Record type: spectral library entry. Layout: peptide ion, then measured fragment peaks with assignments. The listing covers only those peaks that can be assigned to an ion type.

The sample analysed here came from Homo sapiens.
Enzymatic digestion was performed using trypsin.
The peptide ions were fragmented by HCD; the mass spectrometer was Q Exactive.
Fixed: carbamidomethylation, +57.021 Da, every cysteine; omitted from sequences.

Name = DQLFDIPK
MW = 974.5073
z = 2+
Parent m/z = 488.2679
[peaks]
70.07|222 immonium P, 84.05|70 immonium Q-NH3, 84.08|100 immonium K-NH3, 86.10|999 immonium L/I, 88.04|146 a1,
101.07|40 immonium Q, 120.08|219 immonium F, 129.10|161 y1-H2O, 130.09|61 y1-NH3, 147.11|159 y1,
226.08|61 b2-H2O, 227.07|69 b2-NH3, 244.10|271 b2, 244.17|417 y2, 310.18|26 y5²⁺,
329.19|45 a3, 357.25|56 y3, 472.28|66 y4, 619.35|137 y5, 732.44|107 y6
//
How sure: secure